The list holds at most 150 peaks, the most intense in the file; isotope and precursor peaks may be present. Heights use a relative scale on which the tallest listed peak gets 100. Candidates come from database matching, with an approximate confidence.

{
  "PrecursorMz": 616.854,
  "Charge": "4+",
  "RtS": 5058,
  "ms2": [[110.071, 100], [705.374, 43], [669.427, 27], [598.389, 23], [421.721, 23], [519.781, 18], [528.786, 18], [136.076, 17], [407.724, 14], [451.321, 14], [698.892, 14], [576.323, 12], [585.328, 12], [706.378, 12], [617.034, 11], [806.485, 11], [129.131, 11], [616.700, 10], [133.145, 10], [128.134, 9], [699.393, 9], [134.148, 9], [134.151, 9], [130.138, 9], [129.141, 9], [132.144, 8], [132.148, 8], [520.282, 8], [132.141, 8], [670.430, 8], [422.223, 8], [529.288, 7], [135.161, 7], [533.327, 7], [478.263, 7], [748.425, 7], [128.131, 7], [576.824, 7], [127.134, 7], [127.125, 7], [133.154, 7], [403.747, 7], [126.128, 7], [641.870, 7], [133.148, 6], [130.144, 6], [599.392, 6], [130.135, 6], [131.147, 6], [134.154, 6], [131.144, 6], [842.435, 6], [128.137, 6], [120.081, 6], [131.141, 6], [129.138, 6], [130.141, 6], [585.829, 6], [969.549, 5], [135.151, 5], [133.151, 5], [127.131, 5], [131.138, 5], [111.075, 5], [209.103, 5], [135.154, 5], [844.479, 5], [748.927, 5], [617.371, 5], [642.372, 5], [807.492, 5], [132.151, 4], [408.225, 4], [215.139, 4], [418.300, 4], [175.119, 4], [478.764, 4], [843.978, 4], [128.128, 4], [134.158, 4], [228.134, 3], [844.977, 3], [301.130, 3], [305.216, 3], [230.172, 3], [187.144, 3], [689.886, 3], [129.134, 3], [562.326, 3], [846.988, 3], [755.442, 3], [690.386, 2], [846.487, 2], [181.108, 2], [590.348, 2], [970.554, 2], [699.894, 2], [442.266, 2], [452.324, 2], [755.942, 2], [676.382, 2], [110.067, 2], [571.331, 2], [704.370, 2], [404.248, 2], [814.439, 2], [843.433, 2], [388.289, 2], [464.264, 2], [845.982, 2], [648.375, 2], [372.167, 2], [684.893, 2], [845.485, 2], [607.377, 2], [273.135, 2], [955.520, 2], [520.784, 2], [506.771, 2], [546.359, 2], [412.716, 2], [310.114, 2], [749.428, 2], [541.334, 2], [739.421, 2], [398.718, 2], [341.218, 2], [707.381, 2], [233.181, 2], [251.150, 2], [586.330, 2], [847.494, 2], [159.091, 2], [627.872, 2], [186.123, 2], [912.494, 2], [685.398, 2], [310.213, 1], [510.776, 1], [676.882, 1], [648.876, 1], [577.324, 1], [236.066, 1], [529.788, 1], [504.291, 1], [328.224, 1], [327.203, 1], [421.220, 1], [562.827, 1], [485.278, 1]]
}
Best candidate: [+304.2071]-IDGDHLTLLNVYHAFK[+304.2071], very strong, 99%
Molecular formula: C102[13C]14H180N24[15N]4O30; Cleavages seen: 15 of 15; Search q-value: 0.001; Protein match: ATP-dependent RNA helicase DHX15 (DHX15, O43143); Residues: 620-635; Species: Homo sapiens
Ions assigned: 110.07: imm(H), 111.08: imm(H) isotope, 120.08: imm(F), 126.13: tag reporter, 127.13: tag reporter, 127.13: tag reporter, 127.13: tag reporter, 128.13: tag reporter, 128.13: tag reporter, 128.13: tag reporter, 128.14: tag reporter, 129.13: tag reporter, 129.13: tag reporter, 129.14: tag reporter, 129.14: tag reporter, 130.14: tag reporter, 130.14: tag reporter, 130.14: tag reporter, 130.14: tag reporter, 131.14: tag reporter, 131.14: tag reporter, 131.14: tag reporter, 131.15: tag reporter, 132.14: tag reporter, 132.14: tag reporter, 132.15: tag reporter, 132.15: tag reporter, 133.15: tag reporter, 133.15: tag reporter, 133.15: tag reporter, 133.15: tag reporter, 134.15: tag reporter, 134.15: tag reporter, 134.15: tag reporter, 134.16: tag reporter, 135.15: tag reporter, 135.15: tag reporter, 135.16: tag reporter, 136.08: imm(Y), 181.11: internal-HA-CO, 187.14: internal-LT-CO, 209.10: internal-HA, 215.14: internal-LT, 228.13: internal-LN, 251.15: internal-HL, 273.14: internal-YH-CO, 301.13: internal-YH, 305.22: cleaved tag, 310.11: internal-GDH, 310.21: internal-LTL-H2O, 327.20: internal-LNV, 328.22: internal-LTL, 341.22: internal-LLN, 372.17: internal-YHA, 403.75: y_4++, 404.25: y_4++ isotope, 412.72: b_5-H2O++, 418.30: b_1+, 421.72: b_5++, 422.22: b_5++ isotope, 442.27: internal-TLLN, 451.32: y_1+, 452.32: y_1+ isotope, 478.26: b_6++, 478.76: b_6++ isotope, 485.28: y_5++, 519.78: b_7-H2O++, 520.28: b_7-H2O++ isotope, 520.78: b_7-H2O++ 2nd isotope, 528.79: b_7++, 529.29: b_7++ isotope, 529.79: b_7++ 2nd isotope, 533.33: b_2+, 576.32: b_8-H2O++, 576.82: b_8-H2O++ isotope, 577.32: b_8-H2O++ 2nd isotope, 585.33: b_8++, 585.83: b_8++ isotope, 586.33: b_8++ 2nd isotope, 590.35: b_3+, 598.39: y_2+, 599.39: y_2+ isotope, 641.87: b_9++, 642.37: b_9++ isotope, 648.38: y_8++, 648.88: y_8++ isotope, 669.43: y_3+, 670.43: y_3+ isotope, 689.89: b_10-H2O++, 690.39: b_10-H2O++ isotope, 698.89: b_10++, 699.39: b_10++ isotope, 699.89: b_10++ 2nd isotope, 705.37: b_4+, 706.38: b_4+ isotope, 707.38: b_4+ 2nd isotope, 739.42: b_11-H2O++, 748.43: b_11++, 748.93: b_11++ isotope, 749.43: b_11++ 2nd isotope, 755.44: y_10++, 755.94: y_10++ isotope, 806.49: y_4+, 807.49: y_4+ isotope, 814.44: a_5+, 842.44: b_5+, 843.43: b_5+ isotope, 955.52: b_6+, 969.55: y_5+, 970.55: y_5+ isotope

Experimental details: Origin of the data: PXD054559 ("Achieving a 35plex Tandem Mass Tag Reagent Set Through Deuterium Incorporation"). The material is from Homo sapiens. Recorded for this sample: material: cells. Peptides were produced with trypsin as the protease. Fragmentation type: HCD.